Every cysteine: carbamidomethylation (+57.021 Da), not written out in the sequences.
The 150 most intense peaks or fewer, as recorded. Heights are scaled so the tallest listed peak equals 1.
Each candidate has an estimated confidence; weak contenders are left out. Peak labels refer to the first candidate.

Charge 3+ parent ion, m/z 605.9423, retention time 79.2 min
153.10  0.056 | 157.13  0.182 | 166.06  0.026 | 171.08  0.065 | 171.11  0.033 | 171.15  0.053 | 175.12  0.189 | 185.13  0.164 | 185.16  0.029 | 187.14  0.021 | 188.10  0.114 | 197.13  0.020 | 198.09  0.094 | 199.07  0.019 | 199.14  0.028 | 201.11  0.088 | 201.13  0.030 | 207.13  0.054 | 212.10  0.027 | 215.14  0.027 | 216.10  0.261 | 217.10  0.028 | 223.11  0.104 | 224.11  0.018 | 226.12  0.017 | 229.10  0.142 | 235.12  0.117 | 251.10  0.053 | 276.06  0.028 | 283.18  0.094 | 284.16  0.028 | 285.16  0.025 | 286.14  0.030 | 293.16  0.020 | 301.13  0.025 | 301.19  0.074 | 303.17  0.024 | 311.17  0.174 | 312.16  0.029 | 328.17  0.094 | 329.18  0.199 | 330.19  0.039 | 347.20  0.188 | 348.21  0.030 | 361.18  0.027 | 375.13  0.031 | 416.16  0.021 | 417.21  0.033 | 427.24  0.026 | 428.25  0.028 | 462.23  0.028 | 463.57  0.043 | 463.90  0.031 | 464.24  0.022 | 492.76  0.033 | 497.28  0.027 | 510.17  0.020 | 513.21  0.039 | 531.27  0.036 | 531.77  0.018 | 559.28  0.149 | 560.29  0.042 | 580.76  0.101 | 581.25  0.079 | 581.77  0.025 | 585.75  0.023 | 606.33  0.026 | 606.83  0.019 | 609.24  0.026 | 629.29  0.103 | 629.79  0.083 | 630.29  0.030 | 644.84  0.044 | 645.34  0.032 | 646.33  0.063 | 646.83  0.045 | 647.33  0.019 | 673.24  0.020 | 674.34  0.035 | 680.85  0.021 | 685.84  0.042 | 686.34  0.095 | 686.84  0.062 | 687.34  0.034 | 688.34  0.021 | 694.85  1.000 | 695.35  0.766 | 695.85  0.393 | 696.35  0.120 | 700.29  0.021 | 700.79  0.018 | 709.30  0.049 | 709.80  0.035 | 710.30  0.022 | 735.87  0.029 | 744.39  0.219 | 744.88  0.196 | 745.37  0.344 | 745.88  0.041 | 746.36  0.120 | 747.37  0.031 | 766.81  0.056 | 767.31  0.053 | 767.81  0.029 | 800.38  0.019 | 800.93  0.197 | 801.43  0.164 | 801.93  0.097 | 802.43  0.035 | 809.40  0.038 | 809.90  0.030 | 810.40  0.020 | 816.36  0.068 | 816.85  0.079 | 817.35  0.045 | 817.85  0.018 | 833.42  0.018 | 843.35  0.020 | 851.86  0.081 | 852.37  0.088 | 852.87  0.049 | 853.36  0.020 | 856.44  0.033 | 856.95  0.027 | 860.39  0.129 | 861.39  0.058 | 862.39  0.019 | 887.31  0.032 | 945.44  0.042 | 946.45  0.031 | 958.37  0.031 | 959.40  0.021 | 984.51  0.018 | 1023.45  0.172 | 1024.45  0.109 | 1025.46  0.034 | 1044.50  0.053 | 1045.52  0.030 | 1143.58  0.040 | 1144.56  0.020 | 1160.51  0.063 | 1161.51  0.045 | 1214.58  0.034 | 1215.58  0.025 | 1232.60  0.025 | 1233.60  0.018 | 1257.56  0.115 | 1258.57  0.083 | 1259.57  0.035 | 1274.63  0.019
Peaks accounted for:
  175.12 y_1 +R
  347.20 y_3 +TA
  462.23 y_4 +D
  559.28 y_5 +P
  745.37 y_6 +W
  860.39 y_7 +D
  1023.45 y_8 +Y
  1160.51 y_9 +H
  580.76 y_9^2
  1257.56 y_10 +P
  629.29 y_10^2
  709.30 y_11^2 +C
  766.81 y_12^2 +D
  816.36 y_13^2 +V
  851.86 y_14^2 +A
  185.13 b_2 +IA
  223.11 y_4-NH3^2
  700.29 y_11-H2O^2
  157.13 a_2
  286.14 int AVD
  375.13 int VDC
  416.16 int HYD
  510.17 int DCPH
  513.21 int PHYD
  348.21 y_3 M+1
  560.29 y_5 M+1
  629.79 y_10^2 M+1
  630.29 y_10^2 M+2
  700.79 y_11-H2O^2 M+1
  709.80 y_11^2 M+1
  710.30 y_11^2 M+2
  746.36 y_6 M+1
  747.37 y_6 M+2
  767.31 y_12^2 M+1
  767.81 y_12^2 M+2
  816.85 y_13^2 M+1
  817.35 y_13^2 M+2
  817.85 y_13^2 M+3
  852.37 y_14^2 M+1
  852.87 y_14^2 M+2
  853.36 y_14^2 M+3
  861.39 y_7 M+1
  862.39 y_7 M+2
  1024.45 y_8 M+1
  1025.46 y_8 M+2
  1161.51 y_9 M+1
  1258.57 y_10 M+1
  1259.57 y_10 M+2
Possible peptides: {"IAVDCPHYDWPDTAR": 0.99}
Mods: only the fixed ones; Chemical formula: C80H114N22O25S; Calculated monoisotopic mass: 1814.8046 Da; Precursor error: +0.2 ppm; Intensity explained: 33%; From protein: Adenine deaminase (ade, Q5LM18); Position in protein: 374-388; Residues whose order the peaks leave open: T13-A14

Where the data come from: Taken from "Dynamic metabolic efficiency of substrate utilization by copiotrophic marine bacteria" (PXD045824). Organisms in this study: Alteromonas macleodii and Ruegeria pomeroyi DSS-3. Experimental condition: strain: DSS-3; material: cells; medium: acetate. The proteins underwent trypsin digestion. Tandem mass spectra were obtained on Orbitrap Fusion.